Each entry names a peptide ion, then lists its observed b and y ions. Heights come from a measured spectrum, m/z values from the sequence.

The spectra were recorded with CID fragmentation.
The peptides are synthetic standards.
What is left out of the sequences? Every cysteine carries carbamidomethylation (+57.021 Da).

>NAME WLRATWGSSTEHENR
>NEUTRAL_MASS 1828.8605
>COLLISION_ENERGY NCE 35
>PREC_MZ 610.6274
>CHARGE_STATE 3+
m/z, Rel. Int. %, assignment
175.119, 1.48, y(1)
264.158, 0.61, b(4)++
278.135, 3.63, y(4)++
289.162, 5.23, y(2)
300.171, 1.32, b(2)
418.204, 7.29, y(3)
436.232, 4.98, b(7)++
436.696, 4.98, y(7)++
456.272, 1.88, b(3)
480.212, 3.96, y(8)++
523.264, 3.03, b(9)++
527.309, 3.30, b(4)
555.263, 14.55, y(4)
601.763, 100.00, y(10)++
628.357, 4.10, b(5)
638.309, 2.88, b(11)++
652.287, 2.59, y(11)++
684.306, 7.58, y(5)
706.839, 3.85, b(12)++
765.856, 3.01, y(13)++
771.360, 5.71, b(13)++
785.354, 8.58, y(6)
814.436, 6.57, b(6)
822.398, 4.47, y(14)++
828.382, 5.47, b(14)++
871.457, 7.39, b(7)
872.386, 5.45, y(7)
958.489, 3.65, b(8)
959.418, 3.97, y(8)
1016.439, 1.45, y(9)
1045.521, 3.23, b(9)
1146.569, 0.74, b(10)
1202.518, 0.13, y(10)
1275.612, 1.54, b(11)

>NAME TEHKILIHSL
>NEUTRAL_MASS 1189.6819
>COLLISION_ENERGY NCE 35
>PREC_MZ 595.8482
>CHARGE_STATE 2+
m/z, Rel. Int. %, assignment
219.134, 2.02, y(2)
231.098, 3.63, b(2)
305.171, 0.31, b(5)++
348.226, 3.40, y(6)++
356.193, 19.13, y(3)
368.156, 14.86, b(3)
412.274, 0.89, y(7)++
418.255, 0.22, b(7)++
469.277, 10.47, y(4)
480.803, 100.00, y(8)++
486.785, 76.51, b(8)++
496.251, 11.13, b(4)
530.301, 39.89, b(9)++
545.324, 1.02, y(9)++
582.361, 13.77, y(5)
609.336, 14.36, b(5)
695.445, 12.30, y(6)
722.420, 15.17, b(6)
823.540, 14.04, y(7)
835.504, 28.74, b(7)
960.599, 4.37, y(8)
972.562, 2.81, b(8)

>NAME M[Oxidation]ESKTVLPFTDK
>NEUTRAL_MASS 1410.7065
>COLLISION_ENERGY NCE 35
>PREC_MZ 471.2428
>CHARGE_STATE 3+
m/z, Rel. Int. %, assignment
147.113, 0.74, y(1)
262.140, 0.37, y(2)
277.085, 1.86, b(2)
297.134, 4.69, b(5)++
304.158, 73.29, y(5)++
346.668, 8.86, b(6)++
360.700, 15.27, y(6)++
363.187, 3.73, y(3)
364.117, 1.91, b(3)
403.210, 67.33, b(7)++
410.234, 2.47, y(7)++
451.736, 5.64, b(8)++
460.758, 4.08, y(8)++
492.212, 1.24, b(4)
510.256, 7.40, y(4)
524.805, 0.48, y(9)++
568.322, 7.88, y(10)++
593.260, 11.25, b(5)
607.309, 100.00, y(5)
632.843, 4.58, y(11)++
633.308, 4.58, b(11)++
692.328, 19.54, b(6)
720.393, 10.02, y(6)
805.412, 24.44, b(7)
819.461, 0.35, y(7)
920.509, 0.12, y(8)
1049.534, 0.10, b(9)
1135.636, 0.05, y(10)

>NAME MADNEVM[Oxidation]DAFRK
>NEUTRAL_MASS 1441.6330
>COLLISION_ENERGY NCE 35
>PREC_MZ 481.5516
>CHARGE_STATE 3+
m/z, Rel. Int. %, assignment
147.113, 0.39, y(1)
203.085, 4.15, b(2)
261.163, 1.97, y(4)++
303.214, 0.56, y(2)
318.112, 1.91, b(3)
392.195, 2.06, y(6)++
441.729, 5.18, y(7)++
506.250, 3.09, y(8)++
521.319, 0.90, y(4)
561.197, 1.34, b(5)
563.271, 7.95, y(9)++
620.785, 43.85, y(10)++
636.346, 3.20, y(5)
648.771, 1.82, b(11)++
656.304, 100.00, y(11)++
660.266, 0.73, b(6)
783.382, 0.46, y(6)
807.301, 0.26, b(7)
882.450, 0.10, y(7)
922.328, 0.08, b(8)

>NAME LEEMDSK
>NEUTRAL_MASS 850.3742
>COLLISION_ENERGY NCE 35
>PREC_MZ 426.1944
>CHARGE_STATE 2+
m/z, Rel. Int. %, assignment
147.113, 3.02, y(1)
234.145, 25.27, y(2)
240.610, 0.57, y(4)++
243.134, 40.72, b(2)
349.172, 3.69, y(3)
369.652, 3.87, y(6)++
372.177, 6.72, b(3)
480.212, 9.88, y(4)
503.217, 2.02, b(4)
609.255, 100.00, y(5)
618.244, 28.42, b(5)
705.276, 4.16, b(6)
738.297, 15.19, y(6)

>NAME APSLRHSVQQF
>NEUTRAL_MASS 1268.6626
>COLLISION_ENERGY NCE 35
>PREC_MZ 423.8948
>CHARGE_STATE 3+
m/z, Rel. Int. %, assignment
166.086, 22.17, y(1)
169.097, 1.59, b(2)
256.129, 0.30, b(3)
263.161, 0.67, b(5)++
294.145, 3.40, y(2)
369.213, 13.01, b(4)
373.185, 1.24, y(6)++
375.206, 5.00, b(7)++
424.741, 0.50, b(8)++
451.236, 0.92, y(7)++
488.770, 37.62, b(9)++
507.778, 2.04, y(8)++
521.272, 1.87, y(4)
525.314, 0.81, b(5)
551.294, 7.81, y(9)++
552.799, 100.00, b(10)++
599.820, 2.97, y(10)++
608.304, 0.62, y(5)
662.373, 1.01, b(6)
745.363, 0.05, y(6)
848.474, 0.16, b(8)
976.532, 0.05, b(9)
1014.548, 0.04, y(8)

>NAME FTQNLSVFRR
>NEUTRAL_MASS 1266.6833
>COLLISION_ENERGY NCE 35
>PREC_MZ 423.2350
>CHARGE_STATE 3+
m/z, Rel. Int. %, assignment
166.114, 0.16, y(2)++
175.119, 0.43, y(1)
239.648, 0.35, y(3)++
249.123, 9.00, b(2)
289.182, 0.91, y(4)++
331.220, 0.21, y(2)
332.698, 2.64, y(5)++
389.240, 2.05, y(6)++
446.262, 13.12, y(7)++
478.288, 0.29, y(3)
491.225, 0.16, b(4)
510.291, 100.00, y(8)++
547.293, 0.05, b(9)++
560.815, 23.44, y(9)++
577.357, 0.19, y(4)
604.309, 0.28, b(5)
664.389, 0.06, y(5)
691.341, 0.10, b(6)

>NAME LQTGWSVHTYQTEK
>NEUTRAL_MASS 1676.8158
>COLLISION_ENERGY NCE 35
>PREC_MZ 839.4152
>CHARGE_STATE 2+
m/z, Rel. Int. %, assignment
242.150, 3.41, b(2)
276.155, 1.80, y(2)
343.198, 4.71, b(3)
377.203, 10.44, y(3)
400.219, 1.95, b(4)
453.719, 1.07, y(7)++
455.233, 1.33, b(8)++
503.254, 5.33, y(8)++
505.262, 9.86, y(4)
546.770, 1.96, y(9)++
586.298, 7.45, b(5)
587.288, 3.69, b(10)++
639.809, 3.96, y(10)++
651.317, 3.60, b(11)++
668.320, 39.77, y(11)++
668.325, 39.77, y(5)
673.330, 4.56, b(6)
701.841, 3.91, b(12)++
718.844, 100.00, y(12)++
766.362, 11.25, b(13)++
769.373, 41.92, y(6)
772.399, 6.96, b(7)
782.873, 7.64, y(13)++
906.432, 74.22, y(7)
909.458, 20.54, b(8)
1005.500, 26.76, y(8)
1010.505, 12.26, b(9)
1092.532, 65.67, y(9)
1173.569, 9.87, b(10)
1278.611, 11.72, y(10)
1301.627, 13.34, b(11)
1335.633, 19.57, y(11)
1402.675, 3.99, b(12)
1436.680, 30.62, y(12)
1531.718, 6.89, b(13)

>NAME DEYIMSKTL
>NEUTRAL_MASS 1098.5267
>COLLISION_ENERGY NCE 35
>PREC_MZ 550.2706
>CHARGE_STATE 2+
m/z, Rel. Int. %, assignment
233.150, 17.64, y(2)
245.077, 19.01, b(2)
290.162, 1.16, y(5)++
361.245, 9.34, y(3)
408.140, 18.38, b(3)
428.236, 16.93, y(7)++
434.199, 7.61, b(7)++
448.277, 24.13, y(4)
484.723, 100.00, b(8)++
492.757, 46.31, y(8)++
521.224, 74.41, b(4)
579.317, 35.67, y(5)
652.265, 7.74, b(5)
692.401, 18.58, y(6)
739.297, 12.49, b(6)
855.464, 26.10, y(7)
867.392, 22.71, b(7)
968.439, 25.20, b(8)
984.507, 0.65, y(8)

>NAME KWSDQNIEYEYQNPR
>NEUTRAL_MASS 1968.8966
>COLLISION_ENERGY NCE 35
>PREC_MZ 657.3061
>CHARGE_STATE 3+
m/z, Rel. Int. %, assignment
201.610, 0.23, b(3)++
257.640, 0.86, y(4)++
259.124, 0.31, b(4)++
272.172, 28.05, y(2)
315.182, 2.64, b(2)
323.153, 0.44, b(5)++
339.172, 12.31, y(5)++
380.175, 3.56, b(6)++
386.215, 68.55, y(3)
402.214, 2.10, b(3)
403.693, 6.99, y(6)++
436.717, 13.33, b(7)++
485.225, 57.67, y(7)++
501.238, 33.62, b(8)++
514.273, 50.63, y(4)
517.241, 5.52, b(4)
549.746, 13.64, y(8)++
582.770, 33.37, b(9)++
606.288, 7.56, y(9)++
645.299, 16.96, b(5)
647.291, 92.38, b(10)++
663.310, 1.71, y(10)++
677.337, 100.00, y(5)
727.339, 5.83, y(11)++
728.823, 52.39, b(11)++
759.342, 27.83, b(6)
784.852, 5.28, y(12)++
792.852, 93.31, b(12)++
806.379, 43.90, y(6)
828.368, 4.16, y(13)++
849.873, 82.91, b(13)++
872.426, 30.57, b(7)
898.400, 4.53, b(14)++
921.408, 5.01, y(14)++
969.442, 56.64, y(7)
1001.469, 51.03, b(8)
1098.485, 27.76, y(8)
1164.532, 7.71, b(9)
1211.569, 0.18, y(9)
1293.575, 12.02, b(10)
1325.612, 0.21, y(10)
1453.671, 0.07, y(11)
1456.638, 2.67, b(11)
1584.697, 0.12, b(12)

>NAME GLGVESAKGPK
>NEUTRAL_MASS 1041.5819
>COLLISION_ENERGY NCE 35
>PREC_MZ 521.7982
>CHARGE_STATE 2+
m/z, Rel. Int. %, assignment
147.113, 0.04, y(1)
171.113, 5.65, b(2)
228.134, 12.10, b(3)
244.166, 1.50, y(2)
294.179, 0.29, y(6)++
301.187, 14.92, y(3)
327.203, 7.90, b(4)
358.701, 2.99, y(7)++
400.219, 0.12, b(9)++
408.235, 11.99, y(8)++
429.282, 3.82, y(4)
436.745, 100.00, y(9)++
448.745, 0.37, b(10)++
456.245, 3.32, b(5)
493.287, 7.02, y(10)++
500.319, 5.37, y(5)
543.277, 1.23, b(6)
587.351, 27.86, y(6)
614.314, 3.41, b(7)
716.394, 77.20, y(7)
742.409, 4.82, b(8)
799.431, 3.03, b(9)
815.462, 6.63, y(8)
872.484, 32.03, y(9)
896.484, 0.90, b(10)

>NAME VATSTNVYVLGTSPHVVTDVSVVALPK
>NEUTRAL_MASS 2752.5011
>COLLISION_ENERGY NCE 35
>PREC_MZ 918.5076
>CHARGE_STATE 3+
m/z, Rel. Int. %, assignment
272.160, 0.82, b(3)
313.715, 0.56, y(6)++
357.231, 2.51, y(7)++
357.250, 2.51, y(3)
359.193, 0.67, b(4)
428.287, 0.84, y(4)
460.240, 1.34, b(5)
464.279, 1.13, y(9)++
527.355, 2.84, y(5)
564.337, 0.39, y(11)++
574.283, 2.60, b(6)
626.424, 1.08, y(6)
673.352, 6.41, b(7)
682.401, 6.73, y(13)++
713.456, 2.93, y(7)
730.927, 32.67, y(14)++
764.394, 1.32, b(15)++
774.443, 13.31, y(15)++
812.524, 5.49, y(8)
813.928, 4.06, b(16)++
824.967, 11.31, y(16)++
836.415, 5.24, b(8)
853.478, 46.63, y(17)++
863.462, 4.03, b(17)++
910.020, 21.31, y(18)++
927.551, 1.74, y(9)
935.483, 2.38, b(9)
959.554, 23.21, y(19)++
971.499, 2.53, b(19)++
1021.034, 3.44, b(20)++
1028.599, 7.43, y(10)
1041.086, 100.00, y(20)++
1048.567, 4.57, b(10)
1064.550, 1.62, b(21)++
1090.620, 26.12, y(21)++
1105.589, 6.88, b(11)
1127.667, 8.48, y(11)
1163.618, 0.95, b(23)++
1198.165, 19.51, y(23)++
1199.137, 12.70, b(24)++
1206.636, 3.26, b(12)
1226.735, 1.42, y(12)
1241.681, 23.40, y(24)++
1255.679, 2.62, b(25)++
1292.205, 28.44, y(25)++
1327.724, 3.19, y(26)++
1363.794, 0.49, y(13)
1390.721, 0.24, b(14)
1460.847, 2.55, y(14)
1527.780, 0.52, b(15)
1547.879, 0.69, y(15)
1626.849, 1.53, b(16)
1648.927, 0.21, y(16)
1705.948, 0.16, y(17)